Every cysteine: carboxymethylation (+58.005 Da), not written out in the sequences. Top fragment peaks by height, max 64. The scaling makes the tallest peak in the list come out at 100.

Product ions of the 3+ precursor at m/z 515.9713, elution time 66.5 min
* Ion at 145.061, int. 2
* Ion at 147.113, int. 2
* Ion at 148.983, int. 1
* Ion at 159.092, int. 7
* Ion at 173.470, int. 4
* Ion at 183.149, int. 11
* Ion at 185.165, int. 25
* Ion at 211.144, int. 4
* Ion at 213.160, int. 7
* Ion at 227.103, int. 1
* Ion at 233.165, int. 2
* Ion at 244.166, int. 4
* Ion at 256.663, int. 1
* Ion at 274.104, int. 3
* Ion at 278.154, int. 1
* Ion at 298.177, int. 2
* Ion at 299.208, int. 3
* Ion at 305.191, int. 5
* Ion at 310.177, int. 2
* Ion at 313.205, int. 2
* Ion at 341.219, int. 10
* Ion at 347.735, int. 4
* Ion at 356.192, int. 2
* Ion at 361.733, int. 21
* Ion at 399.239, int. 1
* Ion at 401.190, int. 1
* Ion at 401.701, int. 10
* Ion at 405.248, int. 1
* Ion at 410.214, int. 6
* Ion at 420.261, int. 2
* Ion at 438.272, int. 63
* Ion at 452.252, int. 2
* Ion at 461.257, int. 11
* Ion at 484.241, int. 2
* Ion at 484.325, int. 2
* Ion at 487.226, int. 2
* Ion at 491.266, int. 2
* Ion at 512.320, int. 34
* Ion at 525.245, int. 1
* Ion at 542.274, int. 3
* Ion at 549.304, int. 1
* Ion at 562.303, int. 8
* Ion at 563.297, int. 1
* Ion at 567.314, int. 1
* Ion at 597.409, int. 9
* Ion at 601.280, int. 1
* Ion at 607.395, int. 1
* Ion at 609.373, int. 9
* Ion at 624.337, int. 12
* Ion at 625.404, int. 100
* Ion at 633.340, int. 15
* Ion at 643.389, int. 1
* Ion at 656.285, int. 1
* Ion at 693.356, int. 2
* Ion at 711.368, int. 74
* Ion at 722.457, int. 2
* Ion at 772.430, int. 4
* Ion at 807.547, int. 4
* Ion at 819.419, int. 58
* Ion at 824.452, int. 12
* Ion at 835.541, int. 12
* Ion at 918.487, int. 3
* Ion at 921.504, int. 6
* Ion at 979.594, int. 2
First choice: LRLEIPISGEPPPK
Conf.: firm
Close rivals: none
PTMs: none; Formula: C71H120N18O20; Calculated monoisotopic mass: 1544.8926 Da; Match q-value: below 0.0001; Order not shown by the fragments: L1-E4
Matched peaks:
145.061: int(SG)
147.113: y1
183.149: int(IP-CO)
211.144: int(IP)
227.103: int(EP)
244.166: y2
256.663: b4^2+
274.104: int(SGE)
298.177: int(PIS)
313.205: b5^2+
341.219: y3
356.192: y7^2+
361.733: b6^2+
399.239: int(RLE)
420.261: y4-H2O
438.272: y4
452.252: y9-H2O^2+
461.257: y9^2+
484.241: int(PISGE)
484.325: a4
512.320: b4
549.304: y5-H2O
567.314: y5
597.409: a5
607.395: b5-H2O
624.337: y6
625.404: b5
693.356: y7-H2O
711.368: y7
722.457: b6
807.547: a7
824.452: y8
835.541: b7
921.504: y9
979.594: b9

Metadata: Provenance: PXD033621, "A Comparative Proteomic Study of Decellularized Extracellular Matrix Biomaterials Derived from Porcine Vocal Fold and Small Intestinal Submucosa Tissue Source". This sample is of Sus scrofa origin. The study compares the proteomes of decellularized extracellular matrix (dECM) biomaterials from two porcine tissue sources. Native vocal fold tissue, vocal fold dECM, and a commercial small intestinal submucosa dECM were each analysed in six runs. Sample conditions: material: vocal fold; treatment: native (not decellularized). Cleaved with trypsin. Acquired on Orbitrap Fusion.